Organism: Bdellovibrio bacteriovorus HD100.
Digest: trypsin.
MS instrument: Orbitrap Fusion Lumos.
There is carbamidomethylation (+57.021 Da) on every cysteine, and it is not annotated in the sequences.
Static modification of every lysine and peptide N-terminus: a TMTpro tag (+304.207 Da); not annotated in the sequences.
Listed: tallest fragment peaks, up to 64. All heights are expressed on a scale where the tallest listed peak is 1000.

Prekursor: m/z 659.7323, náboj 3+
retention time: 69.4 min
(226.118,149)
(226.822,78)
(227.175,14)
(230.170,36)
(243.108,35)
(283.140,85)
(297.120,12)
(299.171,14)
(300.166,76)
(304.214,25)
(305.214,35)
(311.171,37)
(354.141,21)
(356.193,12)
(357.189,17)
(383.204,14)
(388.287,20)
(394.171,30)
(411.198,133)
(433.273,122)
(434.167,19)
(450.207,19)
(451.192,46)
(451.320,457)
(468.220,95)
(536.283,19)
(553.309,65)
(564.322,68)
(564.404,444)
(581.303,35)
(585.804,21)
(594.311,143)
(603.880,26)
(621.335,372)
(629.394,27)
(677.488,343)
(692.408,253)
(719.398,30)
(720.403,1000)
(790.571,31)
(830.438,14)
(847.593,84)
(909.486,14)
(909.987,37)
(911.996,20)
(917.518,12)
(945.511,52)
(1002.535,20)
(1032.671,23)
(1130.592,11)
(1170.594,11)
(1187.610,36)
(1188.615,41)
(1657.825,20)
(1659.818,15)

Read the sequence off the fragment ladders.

At charge 3+, a precursor m/z of 659.7323 gives a neutral mass of 1976.175 Da.

The y-ion series, read from the C-terminus, with a start of 19.018 (water plus a proton):
y1 451.320: +432.302 = K(+304.21)
y2 564.404: +113.084 = L/I
y3 677.488: +113.084 = L/I
y4 790.571: +113.083 = L/I
y5 847.593: +57.022 = G
y7 1032.671: +185.078 = possibly A + N, or G + Q (order not shown)
Taking the last y ion from MH+ leaves 944.51 = an unassigned stretch

b fragments, read from the N-terminus, starting with one proton (1.007):
b1 433.273: +432.266 = Q with the terminal +304.21
b3 621.335: +188.062 = possibly G + M, or S + T (order not shown)
b4 720.403: +99.068 = V
b6 945.511: +225.108 = possibly P + Q (order not shown)
b7 1002.535: +57.024 = G
b8 1130.592: +128.057 = Q
b9 1187.610: +57.018 = G

The steps fix Q[188.062 Da]V[225.108 Da]GQGLLLK, where a mass stands for residues that they leave open. L is written for L/I.

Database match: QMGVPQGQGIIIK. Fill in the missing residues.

188.062 = MG (calculated 188.062)
225.108 = PQ (calculated 225.111)
Its calculated mass is 1976.174 Da, and the precursor gives 1976.175.

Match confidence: almost certain
Assignments: 451.32 (y1+), 564.40 (y2+), 677.49 (y3+), 790.57 (y4+), 847.59 (y5+), 1032.67 (y7+), 629.39 (y9++), 433.27 (b1+), 621.34 (b3+), 720.40 (b4+), 945.51 (b6+), 1002.54 (b7+), 1130.59 (b8+), 1187.61 (b9+), 1170.59 (b9-NH3+), 692.41 (a4+), 917.52 (a6+), 226.12 (internal PQ), 227.18 (internal II), 243.11 (internal GQG), 283.14 (internal PQG), 299.17 (internal QGI), 356.19 (internal GQGI), 411.20 (internal PQGQ), 468.22 (internal PQGQG), 581.30 (internal PQGQGI), 305.21 (whole tag), 1188.62 (b9+ isotope)